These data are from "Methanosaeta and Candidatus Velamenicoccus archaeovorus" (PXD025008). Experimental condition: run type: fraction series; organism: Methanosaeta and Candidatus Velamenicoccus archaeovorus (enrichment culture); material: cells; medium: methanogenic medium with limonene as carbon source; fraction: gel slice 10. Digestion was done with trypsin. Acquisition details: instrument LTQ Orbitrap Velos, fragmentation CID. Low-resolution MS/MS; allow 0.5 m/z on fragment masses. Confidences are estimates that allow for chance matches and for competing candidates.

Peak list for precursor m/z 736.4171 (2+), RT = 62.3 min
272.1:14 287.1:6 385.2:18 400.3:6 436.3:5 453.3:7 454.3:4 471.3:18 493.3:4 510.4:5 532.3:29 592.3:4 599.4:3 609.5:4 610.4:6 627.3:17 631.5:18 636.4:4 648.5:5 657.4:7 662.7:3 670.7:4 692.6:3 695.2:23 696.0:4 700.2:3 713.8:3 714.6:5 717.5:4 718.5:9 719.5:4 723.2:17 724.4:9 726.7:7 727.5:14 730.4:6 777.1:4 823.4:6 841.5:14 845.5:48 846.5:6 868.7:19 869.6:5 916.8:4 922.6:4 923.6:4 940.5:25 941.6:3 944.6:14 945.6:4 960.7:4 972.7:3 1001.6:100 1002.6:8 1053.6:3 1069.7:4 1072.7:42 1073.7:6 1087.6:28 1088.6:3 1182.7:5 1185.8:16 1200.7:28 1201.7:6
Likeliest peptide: TGQLAGVDVVFLPR
Certainty: 99%
Modified residues: none
Calculated monoisotopic mass: 1470.8195 Da
Precursor error: +0.1 ppm
Intensity explained: 75%
Backbone bonds with an ion: 10 of 13
Precursor neutral mass: 1470.820 Da
Order not fixed by the main ion series: T1-Q3, P13-R14
Peak annotations: 272.1 = y2 | 287.1 = b3 | 385.2 = y3 | 400.3 = b4 | 453.3 = b5-H2O | 471.3 = b5 | 510.4 = b6-H2O | 532.3 = y4 | 599.4 = a7 | 609.5 = b7-H2O | 610.4 = b7-NH3 | 627.3 = b7 | 631.5 = y5 | 727.5 = prec-H2O++ | 730.4 = y6 | 823.4 = b9-H2O | 841.5 = b9 | 845.5 = y7 | 846.5 = y7 M+1 | 922.6 = b10-H2O | 940.5 = b10 | 941.6 = b10 M+1 | 944.6 = y8 | 945.6 = y8 M+1 | 1001.6 = y9 | 1002.6 = y9 M+1 | 1069.7 = b11-H2O | 1072.7 = y10 | 1073.7 = y10 M+1 | 1087.6 = b11 | 1088.6 = b11 M+1 | 1182.7 = b12-H2O | 1185.8 = y11 | 1200.7 = b12 | 1201.7 = b12 M+1